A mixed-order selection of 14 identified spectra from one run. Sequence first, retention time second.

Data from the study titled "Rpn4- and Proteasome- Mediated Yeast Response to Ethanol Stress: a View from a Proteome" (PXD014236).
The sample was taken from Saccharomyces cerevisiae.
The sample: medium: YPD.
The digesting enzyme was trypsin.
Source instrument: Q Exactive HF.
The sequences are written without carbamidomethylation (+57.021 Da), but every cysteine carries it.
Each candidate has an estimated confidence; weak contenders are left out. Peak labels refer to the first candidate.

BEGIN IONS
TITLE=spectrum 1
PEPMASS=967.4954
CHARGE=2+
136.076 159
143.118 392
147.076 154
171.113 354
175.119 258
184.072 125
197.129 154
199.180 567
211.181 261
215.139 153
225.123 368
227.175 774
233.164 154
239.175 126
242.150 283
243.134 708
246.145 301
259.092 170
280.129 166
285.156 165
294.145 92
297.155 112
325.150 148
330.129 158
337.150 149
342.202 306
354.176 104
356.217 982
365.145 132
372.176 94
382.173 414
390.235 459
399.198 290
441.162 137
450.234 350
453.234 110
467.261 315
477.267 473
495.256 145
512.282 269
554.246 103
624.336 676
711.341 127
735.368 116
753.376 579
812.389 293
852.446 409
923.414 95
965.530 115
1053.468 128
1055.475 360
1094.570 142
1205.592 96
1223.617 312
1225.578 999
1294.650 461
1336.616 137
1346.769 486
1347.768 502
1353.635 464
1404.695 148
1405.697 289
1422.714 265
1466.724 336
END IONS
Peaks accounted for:
390.235: y4
477.267: y5
624.336: y6
753.376: y7
852.446: y8
965.530: y9
1094.570: y10
1223.617: y11
1294.650: y12
1422.714: y13
171.113: b2
285.156: b3
399.198: b4
512.282: b5
735.368: y7-H2O
1404.695: y13-H2O
1405.697: y13-NH3
382.173: b4-NH3
495.256: b5-NH3
143.118: a2
330.129: int. AEE
342.202: int. ELV
372.176: int. EEL
Peptide: GLNNIQAEELVEFSSGVK [high]
Eluted at 84.3 min

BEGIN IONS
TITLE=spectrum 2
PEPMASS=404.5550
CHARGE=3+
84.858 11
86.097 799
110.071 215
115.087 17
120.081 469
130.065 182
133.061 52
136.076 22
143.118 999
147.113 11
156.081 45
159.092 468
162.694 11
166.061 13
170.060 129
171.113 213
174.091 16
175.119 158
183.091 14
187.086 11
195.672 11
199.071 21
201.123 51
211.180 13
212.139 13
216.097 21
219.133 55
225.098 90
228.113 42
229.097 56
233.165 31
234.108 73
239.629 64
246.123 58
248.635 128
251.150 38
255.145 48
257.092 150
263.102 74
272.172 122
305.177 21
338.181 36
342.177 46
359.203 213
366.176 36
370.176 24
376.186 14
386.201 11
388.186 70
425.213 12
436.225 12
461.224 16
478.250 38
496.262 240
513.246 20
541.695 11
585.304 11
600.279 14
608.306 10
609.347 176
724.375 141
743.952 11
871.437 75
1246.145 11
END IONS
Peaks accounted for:
175.119: y1
272.172: y2
359.203: y3
496.262: y4
248.635: y4 2+
609.347: y5
305.177: y5 2+
724.375: y6
871.437: y7
436.225: y7 2+
171.113: b2
255.145: y2-NH3
342.177: y3-NH3
478.250: y4-H2O
239.629: y4-H2O 2+
585.304: b6-H2O
143.118: a2
225.098: int. HS
251.150: int. IH
263.102: int. FD
338.181: int. IHS
366.176: int. DIH
376.186: int. LFD
513.246: int. FDIH
86.097: imm(L/I)
110.071: imm(H)
120.081: imm(F)
Peptide: GLGLFDIHSPR [high]
Eluted at 64.4 min

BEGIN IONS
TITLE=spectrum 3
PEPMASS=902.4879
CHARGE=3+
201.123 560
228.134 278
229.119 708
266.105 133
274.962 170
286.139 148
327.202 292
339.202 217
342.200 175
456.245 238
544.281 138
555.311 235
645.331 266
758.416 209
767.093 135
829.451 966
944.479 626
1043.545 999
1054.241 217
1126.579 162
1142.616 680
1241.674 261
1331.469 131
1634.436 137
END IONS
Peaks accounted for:
544.281: y5
645.331: y6
758.416: y7
829.451: y8
944.479: y9
1043.545: y10
1142.616: y11
1241.674: y12
229.119: b2
342.200: b3
456.245: b4
555.311: b5
1126.579: b10
201.123: a2
228.134: int. IN
286.139: int. VDA
327.202: int. INV
339.202: int. PIQ
Peptide: DIINVLTDQNPIQVVVDAITNTGPR [high]
Eluted at 129.0 min

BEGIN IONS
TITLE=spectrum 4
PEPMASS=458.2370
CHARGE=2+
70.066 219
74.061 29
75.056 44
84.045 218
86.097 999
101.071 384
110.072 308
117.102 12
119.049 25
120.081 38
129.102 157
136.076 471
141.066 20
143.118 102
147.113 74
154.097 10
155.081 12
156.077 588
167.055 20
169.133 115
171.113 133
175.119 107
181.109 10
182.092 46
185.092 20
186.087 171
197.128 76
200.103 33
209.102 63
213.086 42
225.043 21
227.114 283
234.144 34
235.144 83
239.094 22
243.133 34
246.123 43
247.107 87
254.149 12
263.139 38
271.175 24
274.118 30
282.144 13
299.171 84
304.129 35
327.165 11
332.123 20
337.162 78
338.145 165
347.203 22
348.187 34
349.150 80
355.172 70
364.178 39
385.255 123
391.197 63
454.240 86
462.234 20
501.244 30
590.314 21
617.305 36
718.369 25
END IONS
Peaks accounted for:
156.077: y1
227.114: y2
355.172: y3
454.240: y4
617.305: y5
171.113: b2
299.171: b3
462.234: b4
209.102: y2-H2O
337.162: y3-H2O
338.145: y3-NH3
282.144: b3-NH3
143.118: a2
271.175: a3
186.087: int. GQ
200.103: int. QA
235.144: int. YV-CO
263.139: int. YV
349.150: int. GQY
391.197: int. QYV
84.045: imm(Q-NH3)
86.097: imm(L/I)
101.071: imm(Q)
110.072: imm(H)
136.076: imm(Y)
Peptide: LGQYVQAH [high]
Eluted at 31.4 min

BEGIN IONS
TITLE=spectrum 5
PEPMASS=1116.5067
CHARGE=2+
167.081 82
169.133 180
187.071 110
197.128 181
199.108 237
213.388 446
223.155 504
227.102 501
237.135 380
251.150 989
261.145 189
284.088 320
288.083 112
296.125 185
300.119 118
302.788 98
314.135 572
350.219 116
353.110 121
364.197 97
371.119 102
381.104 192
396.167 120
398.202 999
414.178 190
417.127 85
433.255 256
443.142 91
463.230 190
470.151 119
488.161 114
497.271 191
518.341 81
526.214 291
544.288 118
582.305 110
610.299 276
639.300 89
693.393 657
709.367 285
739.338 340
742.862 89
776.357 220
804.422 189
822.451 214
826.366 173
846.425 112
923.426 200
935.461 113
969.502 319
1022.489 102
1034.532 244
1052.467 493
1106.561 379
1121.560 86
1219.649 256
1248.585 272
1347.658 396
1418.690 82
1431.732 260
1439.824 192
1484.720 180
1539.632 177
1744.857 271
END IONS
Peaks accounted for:
261.145: y2
398.202: y3
497.271: y4
693.393: y6
822.451: y7
969.502: y8
1106.561: y9
1219.649: y10
1431.732: y12
1744.857: y15
187.071: b2
417.127: b4
488.161: b5
1539.632: b14
804.422: y7-H2O
284.088: b3-H2O
470.151: b5-H2O
288.083: int. GDD
296.125: int. PES-H2O
300.119: int. SPD
314.135: int. PES
350.219: int. VHL
396.167: int. HFE-H2O
414.178: int. HFE
433.255: int. PVVH
463.230: int. PDIH
526.214: int. PESPD
610.299: int. PDIHF
639.300: int. PESPDI
739.338: int. PDIHFE
Peptide: EGDDAPESPDIHFEPVVHLE [high]
Eluted at 79.1 min

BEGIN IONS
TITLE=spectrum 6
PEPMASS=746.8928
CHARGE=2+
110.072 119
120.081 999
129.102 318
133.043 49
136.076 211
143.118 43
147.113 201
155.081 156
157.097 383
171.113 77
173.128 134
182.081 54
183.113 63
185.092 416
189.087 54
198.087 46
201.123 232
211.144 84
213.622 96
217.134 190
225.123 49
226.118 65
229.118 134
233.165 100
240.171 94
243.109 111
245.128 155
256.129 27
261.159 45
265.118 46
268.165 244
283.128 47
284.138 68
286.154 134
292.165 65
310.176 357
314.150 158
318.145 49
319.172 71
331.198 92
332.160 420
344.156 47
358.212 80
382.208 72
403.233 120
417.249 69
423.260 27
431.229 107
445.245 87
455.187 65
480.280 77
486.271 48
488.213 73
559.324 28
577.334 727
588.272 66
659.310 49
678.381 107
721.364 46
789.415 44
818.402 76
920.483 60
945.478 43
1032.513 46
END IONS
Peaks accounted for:
147.113: y1
310.176: y2
423.260: y3
480.280: y4
577.334: y5
678.381: y6
920.483: y8
185.092: b2
332.160: b3
445.245: b4
129.102: y1-H2O
292.165: y2-H2O
789.415: y7-NH3
314.150: b3-H2O
157.097: a2
417.249: a4
143.118: int. GI-CO
155.081: int. PG
171.113: int. GI
217.134: int. PF-CO
233.165: int. FL-CO
243.109: int. QN
245.128: int. PF
256.129: int. TPG
261.159: int. FL
268.165: int. PGI
344.156: int. NQT
358.212: int. PFL
431.229: int. PGIY
486.271: int. PFLQ
120.081: imm(F)
136.076: imm(Y)
Peptide: SPFLQNQTPGIYK [high]
Eluted at 58.9 min

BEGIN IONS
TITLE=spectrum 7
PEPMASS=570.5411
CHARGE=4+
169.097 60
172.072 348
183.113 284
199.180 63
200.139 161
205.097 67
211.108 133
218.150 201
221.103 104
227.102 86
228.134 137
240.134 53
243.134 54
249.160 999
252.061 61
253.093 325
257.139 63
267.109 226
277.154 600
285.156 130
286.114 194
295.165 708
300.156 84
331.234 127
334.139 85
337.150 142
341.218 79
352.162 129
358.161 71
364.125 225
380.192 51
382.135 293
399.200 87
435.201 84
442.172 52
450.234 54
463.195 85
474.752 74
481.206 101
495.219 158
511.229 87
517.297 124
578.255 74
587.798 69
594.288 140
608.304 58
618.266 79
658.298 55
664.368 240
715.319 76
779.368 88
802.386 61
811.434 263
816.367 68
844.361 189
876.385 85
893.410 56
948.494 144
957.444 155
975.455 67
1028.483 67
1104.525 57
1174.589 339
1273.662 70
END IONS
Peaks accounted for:
218.150: y2
331.234: y3
517.297: y5
664.368: y6
811.434: y7
948.494: y8
474.752: y8 2+
1174.589: y10
587.798: y10 2+
1273.662: y11
228.134: b2
285.156: b3
399.200: b4
211.108: b2-NH3
200.139: a2
286.114: int. NGN
300.156: int. GEL
334.139: int. FGE
341.218: int. NII
352.162: int. HDV
364.125: int. EHD-H2O
380.192: int. IEH
382.135: int. EHD
481.206: int. EHDV
495.219: int. IEHD
511.229: int. PEHF
658.298: int. PEHFF
715.319: int. PEHFFG
Peptide: LNGNIIEHDVPEHFFGELAK [high]
Eluted at 73.8 min

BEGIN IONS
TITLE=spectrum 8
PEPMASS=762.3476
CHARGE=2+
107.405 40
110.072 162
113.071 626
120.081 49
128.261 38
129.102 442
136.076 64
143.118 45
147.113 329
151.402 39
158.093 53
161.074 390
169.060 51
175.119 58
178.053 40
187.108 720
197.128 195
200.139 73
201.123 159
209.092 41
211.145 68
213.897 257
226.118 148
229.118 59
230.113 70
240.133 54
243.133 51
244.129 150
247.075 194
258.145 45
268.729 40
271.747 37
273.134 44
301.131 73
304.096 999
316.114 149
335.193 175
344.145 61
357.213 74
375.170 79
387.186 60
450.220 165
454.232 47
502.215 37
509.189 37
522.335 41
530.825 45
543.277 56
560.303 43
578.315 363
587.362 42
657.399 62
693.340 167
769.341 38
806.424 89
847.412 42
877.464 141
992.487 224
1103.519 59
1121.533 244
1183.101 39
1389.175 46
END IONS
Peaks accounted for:
147.113: y1
335.193: y3
450.220: y4
578.315: y5
693.340: y6
806.424: y7
877.464: y8
992.487: y9
1121.533: y10
304.096: b3
129.102: y1-H2O
560.303: y5-H2O
1103.519: y10-H2O
161.074: a2
316.114: int. EDA
344.145: int. DVE
357.213: int. LDK
Peptide: GMDVEDALDKDSTK [high]
Eluted at 46.2 min

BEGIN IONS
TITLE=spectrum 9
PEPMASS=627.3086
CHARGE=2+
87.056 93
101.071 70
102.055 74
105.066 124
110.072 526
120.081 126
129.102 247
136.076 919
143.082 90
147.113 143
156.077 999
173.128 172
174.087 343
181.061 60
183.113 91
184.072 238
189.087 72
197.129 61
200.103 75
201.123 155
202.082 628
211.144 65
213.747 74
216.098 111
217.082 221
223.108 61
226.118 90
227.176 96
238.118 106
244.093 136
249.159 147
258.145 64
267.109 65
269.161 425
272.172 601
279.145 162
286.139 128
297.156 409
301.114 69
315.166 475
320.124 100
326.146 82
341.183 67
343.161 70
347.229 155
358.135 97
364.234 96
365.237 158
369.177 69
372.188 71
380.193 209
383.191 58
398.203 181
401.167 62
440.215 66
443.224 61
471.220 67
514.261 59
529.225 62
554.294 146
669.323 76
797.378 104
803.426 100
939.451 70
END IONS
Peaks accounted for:
156.077: y1
269.161: y2
398.203: y3
554.294: y5
669.323: y6
797.378: y8
939.451: y10
202.082: b2
315.166: b3
514.261: b6
380.193: y3-H2O
184.072: b2-H2O
297.156: b3-H2O
369.177: b4-NH3
440.215: b5-NH3
87.056: a1
174.087: a2
143.082: int. AA
173.128: int. SI-CO
183.113: int. SI-H2O
200.103: int. AAG
201.123: int. SI
244.093: int. GAD
286.139: int. GVE
301.114: int. GADG
343.161: int. ADGV
401.167: int. DGVE
102.055: imm(E)
110.072: imm(H)
Peptide: NSIAAGADGVEIH [high]
Eluted at 49.3 min

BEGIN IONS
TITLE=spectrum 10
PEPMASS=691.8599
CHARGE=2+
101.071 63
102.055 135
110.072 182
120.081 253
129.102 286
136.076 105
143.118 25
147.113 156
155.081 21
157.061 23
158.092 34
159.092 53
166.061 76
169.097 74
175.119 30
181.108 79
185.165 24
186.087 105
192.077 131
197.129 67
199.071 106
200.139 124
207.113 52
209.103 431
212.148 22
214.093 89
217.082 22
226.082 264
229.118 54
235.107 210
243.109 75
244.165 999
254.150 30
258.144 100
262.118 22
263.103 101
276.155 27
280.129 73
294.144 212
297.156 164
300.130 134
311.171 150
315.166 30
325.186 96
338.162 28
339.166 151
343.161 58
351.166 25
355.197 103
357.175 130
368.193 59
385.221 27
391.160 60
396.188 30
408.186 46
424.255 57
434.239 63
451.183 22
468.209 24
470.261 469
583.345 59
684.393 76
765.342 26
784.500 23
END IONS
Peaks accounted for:
147.113: y1
244.165: y2
470.261: y4
583.345: y5
684.393: y6
357.175: b3
129.102: y1-H2O
355.197: y3-H2O
226.082: b2-H2O
339.166: b3-H2O
468.209: b4-H2O
102.055: a1
297.156: int. NVT-H2O
315.166: int. NVT
343.161: int. ENV
Peptide: ENLENVTIPEPK [high]
Eluted at 59.6 min

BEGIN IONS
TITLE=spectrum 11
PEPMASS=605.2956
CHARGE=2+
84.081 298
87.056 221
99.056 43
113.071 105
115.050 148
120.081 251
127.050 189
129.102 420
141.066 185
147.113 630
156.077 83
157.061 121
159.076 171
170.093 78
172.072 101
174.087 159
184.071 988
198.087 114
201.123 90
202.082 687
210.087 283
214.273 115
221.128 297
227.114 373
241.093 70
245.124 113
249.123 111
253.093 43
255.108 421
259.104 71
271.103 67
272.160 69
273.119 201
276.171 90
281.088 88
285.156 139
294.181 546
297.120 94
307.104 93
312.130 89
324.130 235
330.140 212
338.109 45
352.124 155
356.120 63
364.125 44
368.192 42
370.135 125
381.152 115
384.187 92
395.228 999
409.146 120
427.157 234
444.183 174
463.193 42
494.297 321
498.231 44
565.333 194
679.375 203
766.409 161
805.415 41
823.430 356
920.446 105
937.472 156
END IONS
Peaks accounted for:
147.113: y1
294.181: y2
395.228: y3
494.297: y4
565.333: y5
679.375: y6
766.409: y7
823.430: y8
937.472: y9
115.050: b2
202.082: b3
273.119: b4
444.183: b6
129.102: y1-H2O
276.171: y2-H2O
805.415: y8-H2O
920.446: y9-NH3
184.071: b3-H2O
255.108: b4-H2O
370.135: b5-NH3
427.157: b6-NH3
87.056: a2
174.087: a3
245.124: a4
141.066: int. SA-H2O
159.076: int. SA
172.072: int. NG
201.123: int. VT
221.128: int. TF-CO
241.093: int. NGS-H2O
249.123: int. TF
259.104: int. NGS
272.160: int. AVT
285.156: int. NAV
330.140: int. GSAN
84.081: imm(K-NH3)
120.081: imm(F)
Peptide: GGSANGSNAVTFK [high]
Eluted at 31.1 min

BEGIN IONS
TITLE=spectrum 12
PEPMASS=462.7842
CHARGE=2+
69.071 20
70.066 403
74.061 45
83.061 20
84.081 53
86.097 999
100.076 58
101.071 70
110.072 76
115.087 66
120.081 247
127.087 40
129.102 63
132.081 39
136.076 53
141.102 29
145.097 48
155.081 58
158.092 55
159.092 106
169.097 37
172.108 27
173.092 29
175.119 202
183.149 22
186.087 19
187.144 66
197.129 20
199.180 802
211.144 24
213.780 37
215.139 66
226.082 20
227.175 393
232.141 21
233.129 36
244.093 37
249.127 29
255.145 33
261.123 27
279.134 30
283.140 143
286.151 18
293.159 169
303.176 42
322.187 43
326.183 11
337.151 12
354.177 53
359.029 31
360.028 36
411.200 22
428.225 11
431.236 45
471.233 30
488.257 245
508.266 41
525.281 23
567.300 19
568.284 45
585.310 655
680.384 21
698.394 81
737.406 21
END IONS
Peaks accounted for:
175.119: y1
232.141: y2
303.176: y3
431.236: y4
488.257: y5
585.310: y6
293.159: y6 2+
698.394: y7
227.175: b2
158.092: y1-NH3
286.151: y3-NH3
471.233: y5-NH3
568.284: y6-NH3
199.180: a2
127.087: int. PG-CO
155.081: int. PG
183.149: int. IP-CO
186.087: int. GQ
211.144: int. IP
283.140: int. PGQ
354.177: int. PGQA
411.200: int. PGQAG
70.066: imm(P)
86.097: imm(L/I)
101.071: imm(Q)
Peptide: LIIPGQAGR [high]
Eluted at 46.7 min

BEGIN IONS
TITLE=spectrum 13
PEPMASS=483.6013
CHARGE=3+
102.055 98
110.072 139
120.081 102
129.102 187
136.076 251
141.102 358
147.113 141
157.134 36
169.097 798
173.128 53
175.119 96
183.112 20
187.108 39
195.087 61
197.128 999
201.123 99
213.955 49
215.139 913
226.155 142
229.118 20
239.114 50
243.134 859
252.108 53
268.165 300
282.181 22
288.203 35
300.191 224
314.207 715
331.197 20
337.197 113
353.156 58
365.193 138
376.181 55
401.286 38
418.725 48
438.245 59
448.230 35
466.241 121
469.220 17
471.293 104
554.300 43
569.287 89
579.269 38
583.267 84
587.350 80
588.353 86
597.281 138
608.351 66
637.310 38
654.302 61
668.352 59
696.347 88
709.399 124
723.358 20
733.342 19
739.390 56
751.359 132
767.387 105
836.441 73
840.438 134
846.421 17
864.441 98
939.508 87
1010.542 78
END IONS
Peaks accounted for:
147.113: y1
471.293: y5
608.351: y6
709.399: y7
840.438: y8
939.508: y9
1010.542: y10
554.300: y11 2+
668.352: y13 2+
243.134: b2
129.102: y1-H2O
226.155: y2-H2O
215.139: a2
314.207: a3
252.108: int. HGG
268.165: int. VPA
353.156: int. THGG
365.193: int. HGGI
469.220: int. VMTH
637.310: int. PAVMTH
102.055: imm(E)
110.072: imm(H)
Peptide: LEVPAVMTHGGIPK [high]
Eluted at 58.2 min

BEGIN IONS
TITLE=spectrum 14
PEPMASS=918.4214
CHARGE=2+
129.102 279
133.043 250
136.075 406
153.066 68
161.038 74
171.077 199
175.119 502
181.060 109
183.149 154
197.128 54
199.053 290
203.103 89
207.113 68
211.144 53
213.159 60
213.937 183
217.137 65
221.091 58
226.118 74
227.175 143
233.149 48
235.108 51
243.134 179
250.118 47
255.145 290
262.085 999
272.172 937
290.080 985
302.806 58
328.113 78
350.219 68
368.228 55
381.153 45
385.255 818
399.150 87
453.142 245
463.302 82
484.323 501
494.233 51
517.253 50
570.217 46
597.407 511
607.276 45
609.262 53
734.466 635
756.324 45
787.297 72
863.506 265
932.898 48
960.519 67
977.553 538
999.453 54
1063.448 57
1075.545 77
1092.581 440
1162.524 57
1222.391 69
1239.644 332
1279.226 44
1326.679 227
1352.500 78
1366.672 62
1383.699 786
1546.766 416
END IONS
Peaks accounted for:
175.119: y1
272.172: y2
385.255: y3
484.323: y4
597.407: y5
734.466: y6
863.506: y7
977.553: y8
1092.581: y9
1239.644: y10
1326.679: y11
1383.699: y12
1546.766: y13
290.080: b2
453.142: b3
255.145: y2-NH3
368.228: y3-NH3
960.519: y8-NH3
1075.545: y9-NH3
1366.672: y12-NH3
133.043: a1
262.085: a2
183.149: int. LP-CO
207.113: int. SF-CO
211.144: int. LP
213.159: int. LV
221.091: int. YG
235.108: int. SF
350.219: int. HLV
381.153: int. NEH
463.302: int. HLVL
494.233: int. NEHL
136.075: imm(Y)
Peptide: CEYGSFDNEHLVLPR [high]
Eluted at 63.3 min